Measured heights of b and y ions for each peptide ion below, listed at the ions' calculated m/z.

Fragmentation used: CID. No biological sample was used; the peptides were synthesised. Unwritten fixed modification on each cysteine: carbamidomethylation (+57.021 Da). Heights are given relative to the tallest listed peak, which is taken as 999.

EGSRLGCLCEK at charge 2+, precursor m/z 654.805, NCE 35
187.071 (I=1) "b2"
272.148 (I=12) "b5 2+"
274.103 (I=6) "b3"
276.155 (I=41) "y2"
355.154 (I=5) "y5 2+"
380.674 (I=6) "b7 2+"
383.665 (I=7) "y6 2+"
430.204 (I=72) "b4"
436.186 (I=166) "y3"
437.216 (I=32) "b8 2+"
440.207 (I=4) "y7 2+"
517.231 (I=19) "b9 2+"
518.257 (I=19) "y8 2+"
543.289 (I=51) "b5"
549.270 (I=105) "y4"
561.773 (I=59) "y9 2+"
581.753 (I=41) "b10 2+"
590.284 (I=999) "y10 2+"
600.310 (I=168) "b6"
709.301 (I=51) "y5"
760.341 (I=71) "b7"
766.322 (I=170) "y6"
873.425 (I=231) "b8"
879.406 (I=102) "y7"
1033.455 (I=196) "b9"
1035.507 (I=14) "y8"
1122.539 (I=3) "y9"
1162.498 (I=281) "b10"
1179.561 (I=8) "y10"

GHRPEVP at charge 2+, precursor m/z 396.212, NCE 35
116.071 (I=139) "y1"
195.088 (I=85) "b2"
215.139 (I=45) "y2"
289.146 (I=62) "b5 2+"
299.171 (I=1) "y5 2+"
338.680 (I=939) "b6 2+"
344.182 (I=1) "y3"
351.189 (I=73) "b3"
367.701 (I=24) "y6 2+"
441.234 (I=50) "y4"
448.242 (I=2) "b4"
577.284 (I=106) "b5"
597.336 (I=149) "y5"
676.353 (I=999) "b6"

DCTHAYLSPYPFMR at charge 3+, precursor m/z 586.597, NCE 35
175.119 (I=3) "y1"
227.118 (I=9) "y3 2+"
275.644 (I=195) "y4 2+"
276.065 (I=195) "b2"
293.108 (I=1) "b5 2+"
306.159 (I=16) "y2"
357.176 (I=15) "y5 2+"
374.640 (I=12) "b6 2+"
377.113 (I=9) "b3"
405.702 (I=999) "y6 2+"
431.182 (I=166) "b7 2+"
449.218 (I=417) "y7 2+"
453.228 (I=51) "y3"
474.698 (I=958) "b8 2+"
505.760 (I=55) "y8 2+"
514.171 (I=209) "b4"
523.224 (I=196) "b9 2+"
550.281 (I=808) "y4"
585.209 (I=1) "b5"
604.756 (I=387) "b10 2+"
622.810 (I=7) "y10 2+"
653.282 (I=28) "b11 2+"
691.340 (I=7) "y11 2+"
713.344 (I=116) "y5"
726.816 (I=18) "b12 2+"
741.864 (I=34) "y12 2+"
748.272 (I=69) "b6"
792.336 (I=29) "b13 2+"
810.397 (I=764) "y6"
821.879 (I=10) "y13 2+"
861.356 (I=203) "b7"
897.429 (I=106) "y7"
948.388 (I=585) "b8"
1010.513 (I=4) "y8"
1045.441 (I=5) "b9"
1208.504 (I=37) "b10"

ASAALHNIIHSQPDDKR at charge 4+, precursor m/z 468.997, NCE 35
152.111 (I=20) "y2 2+"
159.076 (I=150) "b2"
175.119 (I=86) "y1"
178.427 (I=2) "y4 3+"
209.624 (I=234) "y3 2+"
210.778 (I=10) "y5 3+"
230.114 (I=28) "b3"
267.138 (I=9) "y4 2+"
276.150 (I=9) "b6 2+"
282.475 (I=5) "y7 3+"
301.151 (I=41) "b4"
303.214 (I=479) "y2"
315.664 (I=51) "y5 2+"
328.162 (I=96) "y8 3+"
333.172 (I=12) "b7 2+"
343.526 (I=15) "b10 3+"
365.856 (I=28) "y9 3+"
372.537 (I=27) "b11 3+"
389.714 (I=32) "b8 2+"
403.551 (I=38) "y10 3+"
414.235 (I=46) "b5"
415.223 (I=36) "b12 3+"
418.241 (I=45) "y3"
423.209 (I=87) "y7 2+"
441.565 (I=73) "y11 3+"
446.256 (I=38) "b9 2+"
447.574 (I=95) "b13 3+"
485.916 (I=15) "b14 3+"
487.252 (I=321) "y12 3+"
491.739 (I=285) "y8 2+"
514.785 (I=32) "b10 2+"
524.258 (I=28) "b15 3+"
533.268 (I=21) "y4"
548.625 (I=999) "y14 3+"
551.294 (I=25) "b6"
558.301 (I=47) "b11 2+"
566.957 (I=175) "b16 3+"
604.823 (I=478) "y10 2+"
622.331 (I=91) "b12 2+"
630.321 (I=108) "y5"
661.844 (I=117) "y11 2+"
665.337 (I=10) "b7"
728.371 (I=322) "b14 2+"
730.374 (I=87) "y12 2+"
758.379 (I=10) "y6"
778.421 (I=36) "b8"
785.884 (I=45) "b15 2+"
786.916 (I=32) "y13 2+"
822.434 (I=5) "y14 2+"
845.411 (I=16) "y7"
849.932 (I=4) "b16 2+"
857.953 (I=1) "y15 2+"
891.505 (I=12) "b9"
982.470 (I=2) "y8"
1028.564 (I=2) "b10"
1115.596 (I=1) "b11"

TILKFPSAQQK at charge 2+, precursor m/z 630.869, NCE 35
215.139 (I=138) "b2"
275.171 (I=25) "y2"
281.153 (I=1) "y5 2+"
302.197 (I=1) "b5 2+"
328.223 (I=92) "b3"
329.680 (I=16) "y6 2+"
394.239 (I=5) "b7 2+"
403.214 (I=25) "y7 2+"
403.230 (I=25) "y3"
456.318 (I=111) "b4"
467.261 (I=118) "y8 2+"
474.267 (I=27) "y4"
493.787 (I=1) "b9 2+"
523.803 (I=496) "y9 2+"
557.816 (I=13) "b10 2+"
561.299 (I=43) "y5"
580.345 (I=19) "y10 2+"
603.386 (I=393) "b5"
658.352 (I=993) "y6"
700.439 (I=21) "b6"
787.471 (I=60) "b7"
805.420 (I=999) "y7"
858.508 (I=20) "b8"
933.515 (I=245) "y8"
986.567 (I=45) "b9"
1046.599 (I=182) "y9"
1114.625 (I=40) "b10"
1159.683 (I=1) "y10"

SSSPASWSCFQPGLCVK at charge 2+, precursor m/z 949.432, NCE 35
359.156 (I=1) "b4"
406.212 (I=79) "y3"
430.193 (I=10) "b5"
474.752 (I=3) "y8 2+"
517.225 (I=15) "b6"
519.296 (I=17) "y4"
554.768 (I=1) "y9 2+"
576.317 (I=25) "y5"
598.284 (I=10) "y10 2+"
673.370 (I=999) "y6"
691.323 (I=7) "y11 2+"
703.305 (I=38) "b7"
734.839 (I=6) "y12 2+"
770.358 (I=1) "y13 2+"
790.337 (I=18) "b8"
801.429 (I=86) "y7"
818.884 (I=591) "y14 2+"
862.400 (I=186) "y15 2+"
1097.436 (I=49) "b10"
1108.528 (I=106) "y9"
1195.560 (I=365) "y10"
1225.494 (I=392) "b11"
1322.547 (I=19) "b12"
1379.568 (I=12) "b13"
1381.639 (I=119) "y11"
1468.671 (I=103) "y12"
1492.653 (I=128) "b14"
1539.708 (I=10) "y13"
1636.761 (I=16) "y14"
1652.683 (I=22) "b15"
1723.793 (I=2) "y15"
1751.752 (I=43) "b16"

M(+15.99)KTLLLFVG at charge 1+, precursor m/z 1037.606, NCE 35
377.185 (I=6) "b3"
435.260 (I=1) "y4"
490.269 (I=25) "b4"
548.344 (I=3) "y5"
603.353 (I=63) "b5"
661.428 (I=4) "y6"
716.438 (I=229) "b6"
762.476 (I=12) "y7"
863.506 (I=394) "b7"
890.571 (I=4) "y8"
962.574 (I=999) "b8"

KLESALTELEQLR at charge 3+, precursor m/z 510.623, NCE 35
175.119 (I=113) "y1"
186.118 (I=1) "b3 2+"
208.634 (I=10) "y3 2+"
242.186 (I=18) "b2"
265.153 (I=3) "b5 2+"
273.156 (I=46) "y4 2+"
288.203 (I=212) "y2"
321.695 (I=17) "b6 2+"
329.698 (I=284) "y5 2+"
371.229 (I=66) "b3"
372.219 (I=189) "b7 2+"
394.219 (I=90) "y6 2+"
416.262 (I=376) "y3"
436.740 (I=183) "b8 2+"
444.743 (I=219) "y7 2+"
458.261 (I=33) "b4"
493.282 (I=819) "b9 2+"
501.285 (I=118) "y8 2+"
529.298 (I=110) "b5"
545.304 (I=999) "y4"
557.803 (I=227) "b10 2+"
580.320 (I=16) "y10 2+"
621.832 (I=175) "b11 2+"
642.382 (I=275) "b6"
658.388 (I=420) "y5"
678.374 (I=286) "b12 2+"
701.383 (I=40) "y12 2+"
743.430 (I=137) "b7"
787.431 (I=128) "y6"
872.472 (I=376) "b8"
888.479 (I=29) "y7"
985.556 (I=48) "b9"
1001.563 (I=10) "y8"
1072.600 (I=1) "y9"
1114.599 (I=9) "b10"
1159.632 (I=1) "y10"
1242.658 (I=1) "b11"

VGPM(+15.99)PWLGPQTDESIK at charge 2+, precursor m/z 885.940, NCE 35
254.150 (I=3) "b3"
260.197 (I=1) "y2"
347.229 (I=25) "y3"
401.185 (I=154) "b4"
459.232 (I=4) "y8 2+"
476.271 (I=76) "y4"
487.743 (I=8) "y9 2+"
498.238 (I=7) "b5"
544.285 (I=4) "y10 2+"
591.298 (I=33) "y5"
637.325 (I=3) "y11 2+"
684.317 (I=67) "b6"
685.851 (I=104) "y12 2+"
692.346 (I=44) "y6"
759.369 (I=20) "y13 2+"
797.401 (I=375) "b7"
807.895 (I=999) "y14 2+"
820.405 (I=6) "y7"
836.406 (I=235) "y15 2+"
917.457 (I=240) "y8"
951.476 (I=1) "b9"
974.479 (I=999) "y9"
1079.534 (I=22) "b10"
1087.563 (I=266) "y10"
1180.582 (I=24) "b11"
1273.642 (I=52) "y11"
1295.609 (I=77) "b12"
1370.695 (I=883) "y12"
1424.651 (I=27) "b13"
1511.683 (I=16) "b14"
1517.730 (I=18) "y13"
1614.783 (I=1) "y14"
1624.768 (I=26) "b15"
1671.805 (I=1) "y15"